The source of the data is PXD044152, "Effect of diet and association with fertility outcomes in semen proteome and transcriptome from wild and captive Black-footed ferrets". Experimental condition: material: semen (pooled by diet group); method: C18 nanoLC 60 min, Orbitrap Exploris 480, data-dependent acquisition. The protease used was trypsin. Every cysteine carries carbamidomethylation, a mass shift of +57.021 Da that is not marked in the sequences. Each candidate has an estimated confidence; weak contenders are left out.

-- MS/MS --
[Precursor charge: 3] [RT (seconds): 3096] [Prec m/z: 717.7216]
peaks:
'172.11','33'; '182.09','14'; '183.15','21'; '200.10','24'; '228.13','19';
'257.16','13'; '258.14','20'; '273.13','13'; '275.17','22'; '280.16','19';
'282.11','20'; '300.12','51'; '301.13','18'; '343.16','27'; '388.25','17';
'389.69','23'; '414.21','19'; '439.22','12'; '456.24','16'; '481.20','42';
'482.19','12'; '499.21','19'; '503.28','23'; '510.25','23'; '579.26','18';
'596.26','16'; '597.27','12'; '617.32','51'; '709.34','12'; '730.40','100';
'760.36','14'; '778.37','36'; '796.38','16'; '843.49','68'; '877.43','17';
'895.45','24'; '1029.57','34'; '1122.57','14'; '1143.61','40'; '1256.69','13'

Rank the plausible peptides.
QAPSDPISVLNWLLNDLQK, probability 99%

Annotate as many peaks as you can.
172.11: a2 | 182.09: b2-18 | 200.10: b2 | 228.13: LN internal | 257.16: y2-18 | 258.14: y2-17 | 273.13: NW-28 internal | 275.17: y2 | 282.11: PSD-18 internal | 300.12: PSD internal | 301.13: NW internal | 343.16: LND internal | 388.25: y3 | 414.21: LNW internal | 456.24: LLND internal | 481.20: b5-18 | 499.21: b5 | 503.28: y4 | 510.25: PSDPI internal | 617.32: y5 | 709.34: b7 | 730.40: y6 | 778.37: b8-18 | 796.38: b8 | 843.49: y7 | 877.43: b9-18 | 895.45: b9 | 1029.57: y8 | 1122.57: b11 | 1143.61: y9 | 1256.69: y10

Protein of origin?
A-kinase anchor protein 4 (AKAP4, A0A8U0MUB6, Mustela putorius), residues 93 to 111.

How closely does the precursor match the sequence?
The calculated m/z equals 717.7197; accordingly, the error equals +2.7 ppm.